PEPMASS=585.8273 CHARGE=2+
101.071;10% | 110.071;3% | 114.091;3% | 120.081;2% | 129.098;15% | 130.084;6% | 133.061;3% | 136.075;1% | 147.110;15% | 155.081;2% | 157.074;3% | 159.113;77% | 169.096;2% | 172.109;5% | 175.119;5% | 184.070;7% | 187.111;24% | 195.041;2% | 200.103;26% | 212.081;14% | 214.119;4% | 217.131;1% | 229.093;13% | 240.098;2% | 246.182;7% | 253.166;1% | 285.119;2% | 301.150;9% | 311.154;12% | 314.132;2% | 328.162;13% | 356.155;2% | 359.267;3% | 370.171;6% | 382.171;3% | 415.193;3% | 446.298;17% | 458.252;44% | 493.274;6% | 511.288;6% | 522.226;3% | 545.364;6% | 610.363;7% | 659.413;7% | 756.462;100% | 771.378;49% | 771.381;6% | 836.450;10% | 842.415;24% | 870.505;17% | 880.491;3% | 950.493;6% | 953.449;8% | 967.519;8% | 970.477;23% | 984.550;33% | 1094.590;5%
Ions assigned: y1 +K at 147.110; y2 +V at 246.182; y3 +L at 359.267; y4 +S at 446.298; y5 +V at 545.364; y6 +N at 659.413; y7 +P at 756.462; y8 +N at 870.505; y9 +N at 984.550; b2 +SV at 187.111; b3 +N at 301.150; b4 +N at 415.193; y9-NH3 at 967.519; b2-H2O at 169.096; a2 at 159.113; int VN at 214.119; int NN at 229.093; int VNN at 328.162; int PNVSL at 511.288
Peptide matches:
1. SVNNPNVSLVK [0.99]
PTMs: none
Chemical formula: C50H87N15O17
Monoisotopic mass: 1169.6404 Da
Mass error: -0.3 ppm
Share of listed intensity explained: 52%
Residues the ladder does not order: S1-V2

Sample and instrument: Proteolysis was carried out with trypsin.